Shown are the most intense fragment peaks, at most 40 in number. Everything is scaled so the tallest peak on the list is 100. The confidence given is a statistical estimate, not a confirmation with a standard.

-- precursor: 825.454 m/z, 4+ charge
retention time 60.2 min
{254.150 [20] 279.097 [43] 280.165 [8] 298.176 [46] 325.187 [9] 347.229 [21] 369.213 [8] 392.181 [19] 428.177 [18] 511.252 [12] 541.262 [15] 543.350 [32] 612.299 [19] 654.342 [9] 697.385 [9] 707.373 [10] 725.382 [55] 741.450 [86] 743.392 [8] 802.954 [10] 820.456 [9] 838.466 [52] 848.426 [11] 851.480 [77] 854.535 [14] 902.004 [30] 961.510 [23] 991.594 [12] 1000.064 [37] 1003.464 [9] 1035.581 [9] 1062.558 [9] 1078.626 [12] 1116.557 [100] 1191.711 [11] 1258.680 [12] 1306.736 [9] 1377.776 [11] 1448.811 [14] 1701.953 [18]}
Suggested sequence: LPAGSDLALYDIAPVTPGVAADLSHIPTPVSIK (confident)
Chemical formula: C151H244N36O46
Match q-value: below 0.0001
From protein: Malate dehydrogenase (mdh, B6EL39)
Protein positions: 24-56
Taxon: Aliivibrio salmonicida
Measured neutral mass: 3297.787 Da
Fragment ions: b11 at 1116.557 | y7 at 741.450 | y17^2 at 851.480 | b8 at 725.382 | b9 at 838.466 | int. PVT at 298.176 | int. YD at 279.097 | y20^2 at 1000.064 | y5 at 543.350 | y18^2 at 902.004 | y3 at 347.229 | int. PGV at 254.150 | int. LYD at 392.181 | y17 at 1701.953 | int. PAGSD at 428.177 | b6 at 541.262 | y8 at 854.535 | y14 at 1448.811 | y10 at 1078.626 | y9 at 991.594 | int. PGVAAD at 511.252 | y11 at 1191.711 | y13 at 1377.776 | b8-18 at 707.373 | y16^2 at 802.954 | b7 at 654.342 | a8 at 697.385 | int. PGVA at 325.187 | b9-18 at 820.456 | y12 at 1306.736 | y21^2 at 1035.581 | int. PVT-18 at 280.165 | int. APVT at 369.213

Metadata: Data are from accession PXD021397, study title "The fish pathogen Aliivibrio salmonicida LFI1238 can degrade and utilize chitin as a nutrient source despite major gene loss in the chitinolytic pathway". The analysed material came from Aliivibrio salmonicida LFI1238. Sample conditions: strain: LFI1238; medium: minimal medium with 1% beta-chitin as sole carbon source; time: mid-exponential phase. The enzyme used for digestion was trypsin. The instrument in this experiment was Q Exactive; ions were fragmented by HCD.